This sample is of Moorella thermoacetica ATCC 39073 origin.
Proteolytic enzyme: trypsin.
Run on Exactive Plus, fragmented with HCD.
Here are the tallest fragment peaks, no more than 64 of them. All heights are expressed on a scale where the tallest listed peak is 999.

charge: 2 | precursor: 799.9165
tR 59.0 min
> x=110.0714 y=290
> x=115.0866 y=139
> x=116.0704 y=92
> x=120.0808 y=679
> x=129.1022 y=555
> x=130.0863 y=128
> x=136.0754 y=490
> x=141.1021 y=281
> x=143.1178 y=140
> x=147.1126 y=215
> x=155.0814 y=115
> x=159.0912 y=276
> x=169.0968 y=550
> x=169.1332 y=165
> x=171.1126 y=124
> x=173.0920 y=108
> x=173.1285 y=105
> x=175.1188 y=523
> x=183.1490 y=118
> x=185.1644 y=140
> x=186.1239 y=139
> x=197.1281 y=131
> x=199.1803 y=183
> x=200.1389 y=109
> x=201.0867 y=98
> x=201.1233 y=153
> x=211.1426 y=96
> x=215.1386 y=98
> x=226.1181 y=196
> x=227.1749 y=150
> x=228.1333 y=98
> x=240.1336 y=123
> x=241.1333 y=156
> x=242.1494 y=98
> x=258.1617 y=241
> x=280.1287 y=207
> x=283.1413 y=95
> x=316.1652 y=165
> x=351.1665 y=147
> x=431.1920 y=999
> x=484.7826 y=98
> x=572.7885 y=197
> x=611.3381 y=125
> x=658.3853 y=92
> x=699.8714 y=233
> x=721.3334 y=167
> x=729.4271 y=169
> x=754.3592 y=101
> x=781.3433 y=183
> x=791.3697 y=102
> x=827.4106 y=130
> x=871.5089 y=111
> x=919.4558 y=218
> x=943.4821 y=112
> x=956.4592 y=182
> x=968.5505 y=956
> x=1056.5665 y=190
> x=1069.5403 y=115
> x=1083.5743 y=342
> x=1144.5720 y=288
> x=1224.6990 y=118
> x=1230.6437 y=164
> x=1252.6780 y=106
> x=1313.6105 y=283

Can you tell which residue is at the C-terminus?
Lysine [K].

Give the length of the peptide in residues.
Its length is 17 residues.

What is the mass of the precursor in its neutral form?
With 1.00728 as the proton mass, (m/z − 1.00728) × 2 = 1597.818 Da.

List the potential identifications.
EAPAFDPAAAAANLAAK (probable, 90%)

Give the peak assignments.
431.1920 int PAFD | 968.5505 y11 | 120.0808 imm. F | 129.1022 y1-H2O | 1083.5743 y12 | 699.8714 y15^2 | 147.1126 y1 | 280.1287 b3-H2O | 781.3433 b8-H2O | 729.4271 y8 | 316.1652 int PAF | 1230.6437 y13 | 201.1233 y2-NH3 | 351.1665 b4-H2O | 130.0863 y1-NH3 | 240.1336 int APA | 871.5089 y10 | 200.1389 y2-H2O | 173.0920 a2 | 201.0867 b2 | 484.7826 y11^2 | 658.3853 y7
Probably co-isolated: WVDELESEHWLR, 2+, precursor 799.88. Ions: 175.1188 y1 | 611.3381 y4 | 827.4106 y6 | 956.4592 y7 | 1069.5403 y8 | 1313.6105 y10